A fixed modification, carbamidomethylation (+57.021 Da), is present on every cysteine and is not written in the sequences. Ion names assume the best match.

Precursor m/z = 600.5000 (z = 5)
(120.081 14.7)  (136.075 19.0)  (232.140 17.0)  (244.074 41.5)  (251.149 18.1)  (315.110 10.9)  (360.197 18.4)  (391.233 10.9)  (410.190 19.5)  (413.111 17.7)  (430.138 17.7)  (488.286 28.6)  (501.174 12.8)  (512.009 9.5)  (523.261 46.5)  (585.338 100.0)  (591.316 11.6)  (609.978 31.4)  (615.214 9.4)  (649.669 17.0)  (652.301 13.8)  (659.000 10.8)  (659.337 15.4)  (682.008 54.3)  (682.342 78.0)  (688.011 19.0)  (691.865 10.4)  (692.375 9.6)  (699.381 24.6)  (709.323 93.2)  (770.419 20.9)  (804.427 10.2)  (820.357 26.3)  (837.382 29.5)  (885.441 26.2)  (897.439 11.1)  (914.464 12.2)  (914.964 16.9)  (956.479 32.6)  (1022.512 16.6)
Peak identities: 232.140 = y2 +GR; 360.197 = y3 +Q; 523.261 = y4 +Y; 652.301 = y5 +E; 709.323 = y6 +G; 837.382 = y7 +Q; 897.439 = y24+++; 251.149 = b2 +IH; 691.865 = b13++; 804.427 = b15++ +PQ; 914.464 = b17++ +YG; 609.978 = b17+++; 659.000 = b18+++ +F; 688.011 = b19+++ +S; 820.357 = y7-NH3; 410.190 = y7-H2O++; 1022.512 = b19-H2O++; 120.081 = imm F; 136.075 = imm Y; 659.337 = b18+++ iso1; 914.964 = b17++ iso1
Candidates, best first:
1. IHGKSSQTVAVHHPQYGFSVQGEYQGR as its M+1 isotope (probable)
PTMs: none
Share of listed intensity explained: 47%
Bond coverage: 13 of 26
Protein's organism: Homo sapiens
Precursor neutral mass: 2997.464 Da (M+1 peak)
Order not shown by the fragments: I1-H2, K4-H13, P14-Q15, Y16-G17, G26-R27

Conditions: The sample was sourced from Homo sapiens. Proteolysis was carried out with trypsin. Fragmentation used: HCD.